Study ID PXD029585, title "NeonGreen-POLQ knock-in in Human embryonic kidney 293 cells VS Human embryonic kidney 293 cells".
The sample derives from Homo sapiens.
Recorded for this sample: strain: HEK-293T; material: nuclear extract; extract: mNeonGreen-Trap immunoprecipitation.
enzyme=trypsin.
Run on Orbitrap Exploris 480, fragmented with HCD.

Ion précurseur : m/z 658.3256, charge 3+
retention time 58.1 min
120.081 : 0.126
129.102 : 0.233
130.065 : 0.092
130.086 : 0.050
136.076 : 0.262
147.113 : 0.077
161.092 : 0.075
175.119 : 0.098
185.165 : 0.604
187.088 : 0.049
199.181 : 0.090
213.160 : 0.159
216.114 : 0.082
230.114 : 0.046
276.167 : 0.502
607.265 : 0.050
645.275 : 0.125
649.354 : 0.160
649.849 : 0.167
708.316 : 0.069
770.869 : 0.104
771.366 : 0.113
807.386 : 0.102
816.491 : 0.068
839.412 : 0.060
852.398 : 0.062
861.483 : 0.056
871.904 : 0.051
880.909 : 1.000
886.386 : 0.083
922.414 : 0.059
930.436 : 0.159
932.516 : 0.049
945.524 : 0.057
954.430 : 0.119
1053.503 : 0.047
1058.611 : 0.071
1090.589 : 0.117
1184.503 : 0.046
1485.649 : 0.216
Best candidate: LVGYTVRFDDVTSEDTR (very strong)
Chemical formula: C85H133N23O31; Share of listed intensity explained: 62%; Backbone bonds with an ion: 11 of 16; Protein: ATP-dependent RNA helicase DHX33 (DHX33, Q9H6R0); Protein positions: 150-166; Organism: Homo sapiens; Observed mass: 1971.955 Da
Fragment ions:
120.081 : 0.126 immonium F
129.102 : 0.233 unassigned
130.065 : 0.092 unassigned
130.086 : 0.050 unassigned
136.076 : 0.262 immonium Y
147.113 : 0.077 unassigned
161.092 : 0.075 unassigned
175.119 : 0.098 y1
185.165 : 0.604 a2
187.088 : 0.049 unassigned
199.181 : 0.090 unassigned
213.160 : 0.159 b2
216.114 : 0.082 unassigned
230.114 : 0.046 unassigned
276.167 : 0.502 y2
607.265 : 0.050 y5
645.275 : 0.125 unassigned
649.354 : 0.160 unassigned
649.849 : 0.167 unassigned
708.316 : 0.069 y6
770.869 : 0.104 y13^2
771.366 : 0.113 y13^2 isotope
807.386 : 0.102 y7
816.491 : 0.068 unassigned
839.412 : 0.060 unassigned
852.398 : 0.062 y14^2
861.483 : 0.056 unassigned
871.904 : 0.051 y15-18^2
880.909 : 1.000 y15^2
886.386 : 0.083 unassigned
922.414 : 0.059 y8
930.436 : 0.159 y16^2
932.516 : 0.049 unassigned
945.524 : 0.057 unassigned
954.430 : 0.119 unassigned
1053.503 : 0.047 unassigned
1058.611 : 0.071 unassigned
1090.589 : 0.117 unassigned
1184.503 : 0.046 y10
1485.649 : 0.216 unassigned